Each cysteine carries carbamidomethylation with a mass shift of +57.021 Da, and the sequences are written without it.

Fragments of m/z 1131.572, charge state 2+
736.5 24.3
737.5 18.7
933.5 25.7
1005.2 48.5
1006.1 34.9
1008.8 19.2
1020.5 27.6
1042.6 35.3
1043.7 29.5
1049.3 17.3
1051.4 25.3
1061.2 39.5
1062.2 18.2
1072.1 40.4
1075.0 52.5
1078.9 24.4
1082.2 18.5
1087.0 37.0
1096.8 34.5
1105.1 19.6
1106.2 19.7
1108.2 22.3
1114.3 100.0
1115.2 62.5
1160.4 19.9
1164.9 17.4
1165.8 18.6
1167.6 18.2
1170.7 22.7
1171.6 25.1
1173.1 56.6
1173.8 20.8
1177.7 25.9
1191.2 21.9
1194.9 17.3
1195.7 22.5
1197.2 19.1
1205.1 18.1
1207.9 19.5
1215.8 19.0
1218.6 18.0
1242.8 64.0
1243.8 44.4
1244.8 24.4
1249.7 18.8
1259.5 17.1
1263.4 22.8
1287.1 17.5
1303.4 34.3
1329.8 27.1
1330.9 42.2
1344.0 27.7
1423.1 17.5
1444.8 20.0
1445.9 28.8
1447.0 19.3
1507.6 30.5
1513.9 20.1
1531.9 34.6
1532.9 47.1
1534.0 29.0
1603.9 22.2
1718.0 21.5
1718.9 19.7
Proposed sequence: LVDAFNASDSPYFVFLLSTR
How sure: good, 90%
Modified residues: none
Cleavages seen: 6 of 19
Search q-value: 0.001
Source protein: Uncharacterized protein (CHLRE_02g087600v5, A0A2K3E133)
Location: 897-916
Species: Chlamydomonas reinhardtii
Neutral mass: 2261.129 Da
Annotation:
| m/z | ion |
|---|---|
| 736.5 | y6 |
| 933.5 | b9 |
| 1020.5 | b10 |
| 1075.0 | y19²⁺ |
| 1242.8 | y10 |
| 1243.8 | y10 13C |
| 1329.8 | y11 |
| 1444.8 | y12 |
| 1513.9 | y13-H2O |
| 1531.9 | y13 |

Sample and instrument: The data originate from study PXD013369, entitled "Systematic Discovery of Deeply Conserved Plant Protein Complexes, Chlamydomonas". organism=Chlamydomonas reinhardtii. The sample: run type: fraction series; strain: UTEX 2337 (cell wall-less); material: whole cells; extract: nuclear extract (CelLytic PN kit); method: size exclusion fractionation (BioSep-SEC-s4000), Orbitrap Fusion; fraction: 27. Digest: trypsin. Low-resolution MS/MS; allow 0.5 m/z on fragment masses.